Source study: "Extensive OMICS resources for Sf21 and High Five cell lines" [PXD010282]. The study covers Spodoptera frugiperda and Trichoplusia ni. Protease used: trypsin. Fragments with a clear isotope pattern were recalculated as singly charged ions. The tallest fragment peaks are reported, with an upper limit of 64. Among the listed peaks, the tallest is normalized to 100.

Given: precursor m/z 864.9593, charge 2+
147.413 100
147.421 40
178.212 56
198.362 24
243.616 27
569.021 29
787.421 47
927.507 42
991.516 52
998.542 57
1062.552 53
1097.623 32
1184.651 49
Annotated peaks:
- y7, 787.421
- y9 +GF, 991.516
- y10 +A, 1062.552
- y9-CH4SO, 927.507
- y10-CH4SO, 998.542
Best match: AVGGPVSVAGFPLASM[Oxidation]PR, possible, 60%
Neutral mass: 1727.904 Da